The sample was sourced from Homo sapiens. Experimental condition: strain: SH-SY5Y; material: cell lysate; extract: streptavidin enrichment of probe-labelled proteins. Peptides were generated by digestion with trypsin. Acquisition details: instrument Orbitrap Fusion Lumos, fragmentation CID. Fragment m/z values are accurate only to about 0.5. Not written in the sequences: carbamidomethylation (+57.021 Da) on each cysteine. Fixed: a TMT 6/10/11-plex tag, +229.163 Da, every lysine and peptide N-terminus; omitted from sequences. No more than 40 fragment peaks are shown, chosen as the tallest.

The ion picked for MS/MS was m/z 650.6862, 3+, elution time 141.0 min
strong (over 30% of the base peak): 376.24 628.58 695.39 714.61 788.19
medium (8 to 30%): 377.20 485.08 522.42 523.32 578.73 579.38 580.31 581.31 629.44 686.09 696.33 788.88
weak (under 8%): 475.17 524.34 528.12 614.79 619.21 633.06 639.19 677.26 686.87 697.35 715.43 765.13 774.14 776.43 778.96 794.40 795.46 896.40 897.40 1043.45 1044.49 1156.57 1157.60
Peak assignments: 376.24 -> y1 +K, 523.32 -> y2 +F, 580.31 -> y3 +G, 695.39 -> y4 +D, 794.40 -> y5 +V, 896.40 -> b6, 1043.45 -> b7 +M[Oxidation], 522.42 -> b7++, 1156.57 -> b8 +L, 578.73 -> b8++, 628.58 -> b9++ +V, 686.09 -> b10++ +D, 714.61 -> b11++ +G, 788.19 -> b12++ +F, 776.43 -> y5-H2O, 778.96 -> b12-H2O++, 377.20 -> y1 13C, 524.34 -> y2 13C, 581.31 -> y3 13C, 696.33 -> y4 13C
Matches:
#1 GFYEGIM[Oxidation]LVDGFK | 0.99
Modifications: oxidation on M7
Molecular formula: C86[13C]8H142N16[15N]2O24S
Theoretical neutral mass: 1949.0374 Da
Mass error: -0.3 ppm
Cleavages seen: 7 of 12
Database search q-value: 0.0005
Protein: Leucine--tRNA ligase, cytoplasmic (LARS1, Q9P2J5)